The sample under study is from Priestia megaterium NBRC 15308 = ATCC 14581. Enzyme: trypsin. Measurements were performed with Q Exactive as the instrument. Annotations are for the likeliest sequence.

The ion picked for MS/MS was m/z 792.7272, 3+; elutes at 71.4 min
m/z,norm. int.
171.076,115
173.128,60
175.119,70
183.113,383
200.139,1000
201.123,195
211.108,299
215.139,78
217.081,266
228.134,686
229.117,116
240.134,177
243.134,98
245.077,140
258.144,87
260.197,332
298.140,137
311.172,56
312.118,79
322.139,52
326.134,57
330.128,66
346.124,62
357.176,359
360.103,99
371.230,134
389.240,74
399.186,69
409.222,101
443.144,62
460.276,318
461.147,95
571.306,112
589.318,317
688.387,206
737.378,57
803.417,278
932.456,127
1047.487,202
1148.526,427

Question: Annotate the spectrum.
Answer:
  173.13 int(TV-CO)
  183.11 int(TV-H2O)
  200.14 a2
  201.12 int(TV)
  211.11 b2-NH3
  215.14 int(LE-CO)
  217.08 int(DT)
  228.13 b2
  229.12 int(EV)
  240.13 int(EK-H2O)
  243.13 int(LE)
  245.08 int(DE)
  258.14 int(EK)
  260.20 y2
  312.12 int(EAE-H2O)
  330.13 int(EAE)
  346.12 int(TDE)
  357.18 b3
  360.10 int(DED)
  371.23 y3-H2O
  389.24 y3
  460.28 y4
  571.31 y5-H2O
  589.32 y5
  688.39 y6
  803.42 y7
  932.46 y8
  1047.49 y9
  1148.53 y10

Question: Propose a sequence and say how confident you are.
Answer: NLEVEKVDTTVTDEDVEAELK (confidence 99%)

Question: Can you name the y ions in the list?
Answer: y2, y3, y4, y5, y6, y7, y8, y9 and y10.

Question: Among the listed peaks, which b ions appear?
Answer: b2 and b3.